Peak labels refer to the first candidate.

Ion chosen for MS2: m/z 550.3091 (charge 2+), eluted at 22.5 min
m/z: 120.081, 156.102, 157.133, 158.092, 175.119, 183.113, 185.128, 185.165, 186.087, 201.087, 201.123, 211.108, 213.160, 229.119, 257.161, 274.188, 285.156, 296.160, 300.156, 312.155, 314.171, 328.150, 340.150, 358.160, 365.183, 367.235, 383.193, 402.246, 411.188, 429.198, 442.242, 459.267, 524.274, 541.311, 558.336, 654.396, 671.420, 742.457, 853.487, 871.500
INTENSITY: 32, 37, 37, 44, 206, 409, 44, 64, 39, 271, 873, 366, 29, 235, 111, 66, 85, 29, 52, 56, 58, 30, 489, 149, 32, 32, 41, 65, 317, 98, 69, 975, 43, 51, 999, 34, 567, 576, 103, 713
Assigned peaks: 157.133 [int(AL-CO)], 158.092 [y1-NH3], 175.119 [y1], 185.128 [int(AL)], 185.165 [int(LV-CO)], 186.087 [int(GQ)], 201.087 [int(EA)], 201.123 [a2], 211.108 [b2-H2O], 213.160 [int(LV)], 229.119 [b2], 257.161 [y2-NH3], 274.188 [y2], 285.156 [int(VGQ)], 296.160 [int(EAL-H2O)], 300.156 [int(VEA)], 314.171 [int(EAL)], 340.150 [b3-H2O], 358.160 [b3], 402.246 [y3], 411.188 [b4-H2O], 429.198 [b4], 442.242 [y4-NH3], 459.267 [y4], 524.274 [b5-H2O], 558.336 [y5], 654.396 [y6-NH3], 671.420 [y6], 742.457 [y7], 853.487 [y8-H2O], 871.500 [y8]
Proposed sequence: EVEALVGQVR
Match probability: 99%
Mods: none; Molecular formula: C47H82N14O16; Precursor error: +0.3 ppm; Explained intensity: 92%; Bonds covered: 8 of 9; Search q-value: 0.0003; Observed mass: 1098.604 Da

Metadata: Digest: trypsin. The experiment used Q Exactive as its mass spectrometer.